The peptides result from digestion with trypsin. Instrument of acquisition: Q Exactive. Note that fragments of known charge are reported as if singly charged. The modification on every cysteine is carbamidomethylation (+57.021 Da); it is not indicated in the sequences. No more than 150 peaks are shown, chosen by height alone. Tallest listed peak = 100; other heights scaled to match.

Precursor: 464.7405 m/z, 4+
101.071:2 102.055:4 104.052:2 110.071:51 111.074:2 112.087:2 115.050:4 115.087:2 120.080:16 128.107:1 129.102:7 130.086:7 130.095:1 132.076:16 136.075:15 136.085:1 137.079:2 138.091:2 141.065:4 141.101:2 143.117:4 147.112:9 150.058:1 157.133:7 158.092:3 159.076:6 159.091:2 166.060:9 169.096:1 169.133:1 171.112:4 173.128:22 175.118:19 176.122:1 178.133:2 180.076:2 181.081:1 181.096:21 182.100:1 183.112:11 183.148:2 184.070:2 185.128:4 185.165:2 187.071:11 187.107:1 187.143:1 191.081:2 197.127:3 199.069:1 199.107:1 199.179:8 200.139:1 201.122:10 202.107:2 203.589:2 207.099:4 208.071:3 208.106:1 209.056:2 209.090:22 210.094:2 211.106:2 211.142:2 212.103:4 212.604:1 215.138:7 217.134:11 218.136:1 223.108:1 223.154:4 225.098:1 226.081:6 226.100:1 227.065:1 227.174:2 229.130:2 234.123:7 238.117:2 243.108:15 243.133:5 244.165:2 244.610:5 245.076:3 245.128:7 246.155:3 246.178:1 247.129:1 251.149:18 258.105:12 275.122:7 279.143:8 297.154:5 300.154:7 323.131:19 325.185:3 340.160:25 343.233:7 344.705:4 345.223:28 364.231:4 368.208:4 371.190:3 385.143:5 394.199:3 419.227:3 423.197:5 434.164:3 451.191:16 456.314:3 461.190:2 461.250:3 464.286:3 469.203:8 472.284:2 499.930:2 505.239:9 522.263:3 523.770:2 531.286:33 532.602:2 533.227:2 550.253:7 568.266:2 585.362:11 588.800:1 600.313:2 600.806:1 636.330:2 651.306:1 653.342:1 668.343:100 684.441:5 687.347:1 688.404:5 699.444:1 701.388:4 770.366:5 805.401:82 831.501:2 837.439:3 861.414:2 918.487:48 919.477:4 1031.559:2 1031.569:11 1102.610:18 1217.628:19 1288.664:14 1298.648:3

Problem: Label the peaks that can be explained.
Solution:
y1 175.118
y2 246.155
y3 345.223
y5 531.286
y6 668.343
y7 805.401
y8 918.487
y9 1031.569
y10 1102.610
y10³⁺ 368.208
y11 1217.628
y12 1288.664
b4 469.203
b5 568.266
y1-NH3 158.092
y2-NH3 229.130
y7-H2O²⁺ 394.199
y11-H2O²⁺ 600.313
y11-NH3²⁺ 600.806
y12-NH3²⁺ 636.330
b2-H2O 209.090
b3-H2O 323.131
b4-H2O 451.191
b5-H2O 550.253
a1 102.055
a2 199.107
internal-VA-CO 143.117
internal-AI-CO 157.133
internal-AD-CO 159.076
internal-VA 171.112
internal-AI 185.128
internal-AD 187.071
internal-II-CO 199.179
internal-PN 212.103
internal-IH-CO 223.154
internal-II 227.174
internal-NQ 243.108
internal-HH-CO 247.129
internal-IH 251.149
internal-ADA 258.105
internal-HH 275.122
internal-DAI 300.154
internal-PNQ 340.160
internal-IIH 364.231
internal-ADAI 371.190
internal-HADV 423.197
internal-HHAD 461.190
Imm-Q 101.071
Imm-H 110.071
Imm-R-NH3 112.087
Imm-H 13C 111.074
y1 13C 176.122
b2-H2O 13C 210.094

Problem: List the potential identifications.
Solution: EPNQVADAIIHHADVAR
Match confidence: secure, 99%

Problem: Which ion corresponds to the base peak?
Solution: m/z 668.343 = y6; the last 6 residues (HADVAR), charge 1+.